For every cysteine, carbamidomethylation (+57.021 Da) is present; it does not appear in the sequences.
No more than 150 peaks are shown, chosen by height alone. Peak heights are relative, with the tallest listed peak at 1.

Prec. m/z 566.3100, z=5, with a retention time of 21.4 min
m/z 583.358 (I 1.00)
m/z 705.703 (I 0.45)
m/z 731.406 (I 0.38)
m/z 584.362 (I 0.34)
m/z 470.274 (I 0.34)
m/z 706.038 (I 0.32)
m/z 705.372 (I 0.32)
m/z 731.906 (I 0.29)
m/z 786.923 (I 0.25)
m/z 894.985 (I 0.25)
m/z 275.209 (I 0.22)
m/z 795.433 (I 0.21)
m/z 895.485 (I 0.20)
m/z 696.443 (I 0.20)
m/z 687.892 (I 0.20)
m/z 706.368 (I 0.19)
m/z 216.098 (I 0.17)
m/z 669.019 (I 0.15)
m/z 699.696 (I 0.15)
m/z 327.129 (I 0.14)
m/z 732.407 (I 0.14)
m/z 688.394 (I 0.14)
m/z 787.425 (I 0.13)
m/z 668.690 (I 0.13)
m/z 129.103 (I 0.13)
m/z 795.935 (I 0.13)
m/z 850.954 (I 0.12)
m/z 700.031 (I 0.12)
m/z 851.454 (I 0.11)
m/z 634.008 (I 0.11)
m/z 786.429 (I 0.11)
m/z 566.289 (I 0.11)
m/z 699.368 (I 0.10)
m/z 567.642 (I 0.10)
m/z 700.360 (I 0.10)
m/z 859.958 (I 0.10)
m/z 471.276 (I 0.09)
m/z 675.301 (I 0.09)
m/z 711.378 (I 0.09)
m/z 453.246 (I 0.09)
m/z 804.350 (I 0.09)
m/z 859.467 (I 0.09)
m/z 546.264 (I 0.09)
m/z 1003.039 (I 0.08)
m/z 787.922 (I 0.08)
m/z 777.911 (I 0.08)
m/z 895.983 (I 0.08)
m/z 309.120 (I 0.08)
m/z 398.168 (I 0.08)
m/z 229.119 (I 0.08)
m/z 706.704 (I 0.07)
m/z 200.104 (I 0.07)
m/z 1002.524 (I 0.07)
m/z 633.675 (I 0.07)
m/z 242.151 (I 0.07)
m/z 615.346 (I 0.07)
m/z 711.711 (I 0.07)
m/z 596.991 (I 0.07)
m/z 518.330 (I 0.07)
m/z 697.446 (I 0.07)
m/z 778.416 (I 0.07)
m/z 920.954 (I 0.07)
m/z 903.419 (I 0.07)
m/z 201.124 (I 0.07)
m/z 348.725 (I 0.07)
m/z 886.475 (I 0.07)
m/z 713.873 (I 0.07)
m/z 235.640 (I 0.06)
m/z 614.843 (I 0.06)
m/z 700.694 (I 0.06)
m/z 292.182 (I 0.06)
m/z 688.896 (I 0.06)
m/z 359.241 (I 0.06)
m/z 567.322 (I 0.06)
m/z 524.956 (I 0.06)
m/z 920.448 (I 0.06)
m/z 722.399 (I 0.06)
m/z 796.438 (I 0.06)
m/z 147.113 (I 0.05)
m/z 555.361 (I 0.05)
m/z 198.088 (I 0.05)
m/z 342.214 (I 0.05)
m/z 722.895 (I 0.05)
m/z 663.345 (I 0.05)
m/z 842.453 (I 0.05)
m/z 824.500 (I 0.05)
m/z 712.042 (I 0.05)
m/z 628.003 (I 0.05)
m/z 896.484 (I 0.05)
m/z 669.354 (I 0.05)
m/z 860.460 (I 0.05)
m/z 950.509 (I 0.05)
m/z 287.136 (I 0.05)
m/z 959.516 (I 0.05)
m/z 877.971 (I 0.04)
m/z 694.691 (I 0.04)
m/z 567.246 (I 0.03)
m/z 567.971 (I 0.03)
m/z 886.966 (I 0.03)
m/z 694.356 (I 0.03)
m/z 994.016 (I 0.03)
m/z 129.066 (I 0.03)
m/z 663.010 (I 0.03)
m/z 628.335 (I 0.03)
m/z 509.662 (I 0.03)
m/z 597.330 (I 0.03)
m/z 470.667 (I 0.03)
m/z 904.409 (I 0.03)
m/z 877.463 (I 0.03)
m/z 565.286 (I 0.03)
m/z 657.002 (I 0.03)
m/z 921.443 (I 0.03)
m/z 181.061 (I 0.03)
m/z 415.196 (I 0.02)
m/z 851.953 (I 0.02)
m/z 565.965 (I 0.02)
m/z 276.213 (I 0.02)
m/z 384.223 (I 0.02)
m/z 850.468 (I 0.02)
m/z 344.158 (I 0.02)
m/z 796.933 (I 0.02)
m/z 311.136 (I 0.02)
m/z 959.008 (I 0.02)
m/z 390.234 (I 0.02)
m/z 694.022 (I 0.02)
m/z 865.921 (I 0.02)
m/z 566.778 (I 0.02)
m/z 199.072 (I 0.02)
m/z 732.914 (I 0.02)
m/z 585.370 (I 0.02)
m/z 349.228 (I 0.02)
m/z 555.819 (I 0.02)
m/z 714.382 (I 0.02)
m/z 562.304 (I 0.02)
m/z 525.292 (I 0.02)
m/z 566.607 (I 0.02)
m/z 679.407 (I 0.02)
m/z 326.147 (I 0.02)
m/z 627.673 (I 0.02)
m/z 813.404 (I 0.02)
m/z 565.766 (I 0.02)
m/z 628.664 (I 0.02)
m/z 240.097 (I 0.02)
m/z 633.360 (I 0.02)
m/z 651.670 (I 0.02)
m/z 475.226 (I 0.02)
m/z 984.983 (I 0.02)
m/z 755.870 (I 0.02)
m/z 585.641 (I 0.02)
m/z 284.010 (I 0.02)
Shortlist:
1. KAAAQLLQSQAQQSGAQQTKKDKDKK - strong, 90%
Modifications: none | Molecular formula: C118H207N39O41 | Precursor error: -6.2 ppm | Explained intensity: 61% | Protein: Septin-11 (SEPTIN11, Q9NVA2) | Protein positions: 399-424 | Organism: Homo sapiens | Residues the ladder does not order: K1-A4, G15-K21
Annotated peaks: 129.07 (int. GA) | 129.10 (y1-18) | 147.11 (y1) | 198.09 (int. QS-18) | 200.10 (int. AQ) | 216.10 (int. QS) | 235.64 (b5^2+) | 242.15 (int. QL) | 275.21 (y2) | 276.21 (y2 isotope) | 287.14 (int. SQA) | 292.18 (b6^2+) | 326.15 (int. QSQ-18) | 342.21 (b4) | 344.16 (int. QSQ) | 348.73 (b7^2+) | 349.23 (b7^2+ isotope) | 384.22 (int. AAQL) | 390.23 (y3) | 415.20 (int. QSQA) | 453.25 (b5-17) | 470.27 (b5) | 471.28 (b5 isotope) | 518.33 (y4) | 555.36 (a6) | 555.82 (b11^2+) | 583.36 (b6) | 584.36 (b6 isotope) | 585.37 (b6 2nd isotope) | 596.99 (y16^3+) | 597.33 (y16^3+ isotope) | 615.35 (y5-18) | 633.36 (y5) | 668.69 (y18^3+) | 669.02 (y18^3+ isotope) | 669.35 (y18^3+ 2nd isotope) | 687.89 (y12^2+) | 688.39 (y12^2+ isotope) | 688.90 (y12^2+ 2nd isotope) | 696.44 (b7) | 697.45 (b7 isotope) | 711.38 (y19^3+) | 711.71 (y19^3+ isotope) | 712.04 (y19^3+ 2nd isotope) | 722.40 (y13-18^2+) | 722.90 (y13-18^2+ isotope) | 731.41 (y13^2+) | 731.91 (y13^2+ isotope) | 732.41 (y13^2+ 2nd isotope) | 732.91 (y13^2+ 3rd isotope) | 786.43 (y14-18^2+) | 786.92 (y14-17^2+) | 787.43 (y14-17^2+ isotope) | 787.92 (y14-17^2+ 2nd isotope) | 795.43 (y14^2+) | 795.94 (y14^2+ isotope) | 796.44 (y14^2+ 2nd isotope) | 824.50 (b8) | 850.47 (y15-18^2+) | 850.95 (y15-17^2+) | 851.45 (y15-17^2+ isotope) | 851.95 (y15-17^2+ 2nd isotope) | 859.47 (y15^2+) | 886.48 (y16-17^2+) | 894.99 (y16^2+) | 895.49 (y16^2+ isotope) | 895.98 (y16^2+ 2nd isotope) | 896.48 (y16^2+ 3rd isotope) | 950.51 (y17-17^2+) | 959.01 (y17^2+) | 959.52 (y17^2+ isotope) | 994.02 (y18-17^2+) | 1002.52 (y18^2+)

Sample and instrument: Sample from Homo sapiens. Enzymatic digestion was performed using trypsin. The peptide ions were fragmented by HCD.